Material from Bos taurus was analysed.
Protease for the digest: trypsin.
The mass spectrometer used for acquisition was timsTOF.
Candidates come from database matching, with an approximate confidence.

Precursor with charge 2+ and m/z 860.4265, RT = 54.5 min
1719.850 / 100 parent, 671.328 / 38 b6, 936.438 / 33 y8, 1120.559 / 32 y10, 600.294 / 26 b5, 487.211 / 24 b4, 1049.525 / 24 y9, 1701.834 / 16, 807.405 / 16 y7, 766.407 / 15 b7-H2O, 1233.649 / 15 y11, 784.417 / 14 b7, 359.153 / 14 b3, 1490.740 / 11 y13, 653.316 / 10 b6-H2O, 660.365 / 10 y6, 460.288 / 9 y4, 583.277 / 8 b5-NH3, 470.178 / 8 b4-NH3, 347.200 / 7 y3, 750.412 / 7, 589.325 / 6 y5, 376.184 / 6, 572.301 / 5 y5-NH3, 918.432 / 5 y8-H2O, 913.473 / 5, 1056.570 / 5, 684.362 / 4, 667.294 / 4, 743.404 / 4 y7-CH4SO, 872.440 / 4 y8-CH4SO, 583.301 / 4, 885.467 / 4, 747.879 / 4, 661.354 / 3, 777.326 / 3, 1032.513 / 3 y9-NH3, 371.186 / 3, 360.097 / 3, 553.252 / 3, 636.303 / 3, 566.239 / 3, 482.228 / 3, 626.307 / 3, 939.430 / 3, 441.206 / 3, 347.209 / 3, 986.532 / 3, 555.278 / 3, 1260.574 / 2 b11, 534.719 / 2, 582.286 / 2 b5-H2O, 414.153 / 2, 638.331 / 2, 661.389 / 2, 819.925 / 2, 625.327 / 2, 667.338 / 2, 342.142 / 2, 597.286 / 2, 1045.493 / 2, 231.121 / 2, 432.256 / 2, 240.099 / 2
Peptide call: TQEQLALEM(+15.99)AELTAR, probability 99%
Elemental formula: C71H122N20O27S | Calculated monoisotopic mass: 1718.8509 Da | Precursor error: -7.2 ppm | Intensity explained: 78% | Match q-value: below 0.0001 | Species: Bos taurus